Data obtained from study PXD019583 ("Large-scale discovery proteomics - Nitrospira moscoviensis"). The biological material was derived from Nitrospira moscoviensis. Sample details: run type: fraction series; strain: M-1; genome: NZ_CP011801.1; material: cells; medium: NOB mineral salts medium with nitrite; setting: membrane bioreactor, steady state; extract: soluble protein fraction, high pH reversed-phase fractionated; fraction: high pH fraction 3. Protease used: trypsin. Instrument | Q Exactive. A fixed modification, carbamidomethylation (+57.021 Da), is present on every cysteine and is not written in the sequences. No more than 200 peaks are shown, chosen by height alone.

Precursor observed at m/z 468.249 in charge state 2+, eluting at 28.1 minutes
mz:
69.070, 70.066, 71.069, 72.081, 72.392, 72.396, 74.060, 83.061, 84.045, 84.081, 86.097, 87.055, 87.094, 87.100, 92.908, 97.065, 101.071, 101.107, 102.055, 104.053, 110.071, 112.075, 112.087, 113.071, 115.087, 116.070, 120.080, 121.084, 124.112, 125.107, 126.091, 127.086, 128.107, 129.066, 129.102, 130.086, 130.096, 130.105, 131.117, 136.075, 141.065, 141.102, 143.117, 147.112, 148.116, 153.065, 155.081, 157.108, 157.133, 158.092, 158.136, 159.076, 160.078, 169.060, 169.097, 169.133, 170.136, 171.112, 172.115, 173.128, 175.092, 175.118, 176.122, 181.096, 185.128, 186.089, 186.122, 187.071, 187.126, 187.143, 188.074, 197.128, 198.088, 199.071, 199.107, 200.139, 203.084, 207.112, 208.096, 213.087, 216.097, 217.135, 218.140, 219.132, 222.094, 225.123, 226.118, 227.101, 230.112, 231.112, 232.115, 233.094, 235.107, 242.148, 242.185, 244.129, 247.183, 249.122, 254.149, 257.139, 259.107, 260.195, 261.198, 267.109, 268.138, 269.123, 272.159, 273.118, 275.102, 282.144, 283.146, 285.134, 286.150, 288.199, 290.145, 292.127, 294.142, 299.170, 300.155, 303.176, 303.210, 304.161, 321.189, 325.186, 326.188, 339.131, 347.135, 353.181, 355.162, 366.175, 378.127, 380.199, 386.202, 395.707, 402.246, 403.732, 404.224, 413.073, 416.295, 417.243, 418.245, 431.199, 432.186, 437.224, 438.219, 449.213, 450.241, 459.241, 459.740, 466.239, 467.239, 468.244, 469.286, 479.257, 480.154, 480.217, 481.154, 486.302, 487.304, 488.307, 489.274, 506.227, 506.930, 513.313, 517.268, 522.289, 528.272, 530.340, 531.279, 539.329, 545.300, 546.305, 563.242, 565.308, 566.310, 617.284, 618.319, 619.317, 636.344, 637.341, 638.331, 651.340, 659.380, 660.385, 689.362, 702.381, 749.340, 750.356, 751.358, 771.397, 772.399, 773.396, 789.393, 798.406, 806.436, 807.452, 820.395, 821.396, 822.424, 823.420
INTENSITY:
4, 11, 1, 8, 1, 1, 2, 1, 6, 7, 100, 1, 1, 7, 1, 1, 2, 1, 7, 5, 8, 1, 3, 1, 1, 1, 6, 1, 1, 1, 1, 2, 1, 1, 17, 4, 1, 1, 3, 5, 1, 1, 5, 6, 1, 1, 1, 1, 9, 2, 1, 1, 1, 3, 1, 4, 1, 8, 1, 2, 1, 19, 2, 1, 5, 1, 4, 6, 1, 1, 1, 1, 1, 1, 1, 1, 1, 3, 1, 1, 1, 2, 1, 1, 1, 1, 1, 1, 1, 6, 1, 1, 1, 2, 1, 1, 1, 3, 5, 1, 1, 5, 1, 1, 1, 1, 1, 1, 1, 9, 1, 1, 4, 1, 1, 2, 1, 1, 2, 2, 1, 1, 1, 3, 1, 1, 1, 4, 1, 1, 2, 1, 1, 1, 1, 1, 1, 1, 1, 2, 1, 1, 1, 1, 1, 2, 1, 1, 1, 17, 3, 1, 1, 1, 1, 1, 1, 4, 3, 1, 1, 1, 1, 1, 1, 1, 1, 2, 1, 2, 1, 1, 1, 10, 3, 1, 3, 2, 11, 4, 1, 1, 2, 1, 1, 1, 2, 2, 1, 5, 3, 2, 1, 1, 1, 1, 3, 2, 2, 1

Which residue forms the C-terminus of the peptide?
Arginine, R.

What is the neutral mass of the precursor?
Taking the proton mass 1.00728 off the m/z and then multiplying by 2 gives 934.483 Da.

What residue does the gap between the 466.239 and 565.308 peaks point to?
The match is valine (V): gap 99.069, residue mass 99.068.

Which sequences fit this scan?
EGLAVYQR
Probability: 99%

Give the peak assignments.
175.118: y1; 303.176: y2; 466.239: y3; 565.308: y4; 636.344: y5; 403.732: y7²⁺; 187.071: b2; 300.155: b3; 157.108: y1-H2O; 158.092: y1-NH3; 286.150: y2-NH3; 449.213: y3-NH3; 169.060: b2-H2O; 282.144: b3-H2O; 353.181: b4-H2O; 102.055: a1; 159.076: a2; 272.159: a3; 459.241: precursor-H2O²⁺; 143.117: int. GL-CO; 157.133: int. LA-CO; 171.112: int. GL; 185.128: int. LA; 242.148: int. GLA; 292.127: int. YQ; 72.081: immonium V; 84.045: immonium E-H2O; 86.097: immonium L/I; 101.071: immonium Q; 112.087: immonium R-NH3; 136.075: immonium Y; 87.100: immonium L/I isotope; 158.136: int. LA-CO isotope; 172.115: int. GL isotope; 176.122: y1 isotope; 188.074: b2 isotope; 283.146: b3-H2O isotope; 459.740: precursor-H2O²⁺ isotope; 467.239: y3 isotope; 468.244: y3 2nd isotope; 566.310: y4 isotope

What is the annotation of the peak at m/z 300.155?
The annotation at m/z 300.155 is b3, which stands for the first 3 residues (EGL), charge 1+.

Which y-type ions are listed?
y1, y2, y3, y4, y5 and y7.

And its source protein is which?
Response regulator, CheY like (NITMOv2_2436, A0A0K2GDA1), residues 36 to 43.

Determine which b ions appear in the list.
b2 and b3.